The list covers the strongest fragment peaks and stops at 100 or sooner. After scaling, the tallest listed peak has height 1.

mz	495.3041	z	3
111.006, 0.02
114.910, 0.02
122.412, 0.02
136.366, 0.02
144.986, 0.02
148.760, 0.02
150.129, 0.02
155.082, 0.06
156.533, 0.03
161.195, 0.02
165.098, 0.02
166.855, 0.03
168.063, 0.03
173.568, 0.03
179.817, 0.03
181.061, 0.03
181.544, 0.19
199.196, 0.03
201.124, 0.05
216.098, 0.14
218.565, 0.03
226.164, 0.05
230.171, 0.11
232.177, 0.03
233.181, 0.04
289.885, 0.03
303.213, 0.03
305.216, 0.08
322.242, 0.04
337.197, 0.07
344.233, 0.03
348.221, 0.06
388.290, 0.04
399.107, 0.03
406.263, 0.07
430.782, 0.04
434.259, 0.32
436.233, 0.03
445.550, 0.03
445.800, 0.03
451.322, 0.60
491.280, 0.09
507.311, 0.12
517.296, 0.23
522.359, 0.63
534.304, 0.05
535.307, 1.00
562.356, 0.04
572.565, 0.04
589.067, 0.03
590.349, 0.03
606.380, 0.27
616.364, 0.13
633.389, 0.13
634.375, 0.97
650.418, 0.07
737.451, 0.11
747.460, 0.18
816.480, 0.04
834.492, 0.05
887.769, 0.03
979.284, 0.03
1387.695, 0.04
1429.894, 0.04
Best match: [TMTpro]-ETVLSQAK[TMTpro]
Posterior probability: 0.99
Formula: C53[13C]14H116N12[15N]4O20; Monoisotopic mass: 1482.8903 Da; Precursor error: +0.1 ppm; Share of listed intensity explained: 75%; Order taken from the database: none
Fragment assignments:
b2	535.307
b3	634.375
y2	522.359
y1	451.322
b1	434.259
a3	606.380
b2-H2O	517.296
b4	747.460
SQ internal	216.098
b3-H2O	616.364
y3-NH3	633.389
a2	507.311
y4	737.451
cleaved tag	305.216
y3	650.418
a1	406.263
b5	834.492
TV internal	201.124
y1++	226.164
b5-H2O	816.480

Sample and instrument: Sample from Mus musculus. Conditions of this sample: strain: Ts65Dn x B6C3F1 offspring; material: cerebral cortex synaptic fraction; extract: Triton-insoluble synaptic fraction. Proteins were cut into peptides with trypsin. Tandem mass spectra were obtained on Orbitrap Fusion.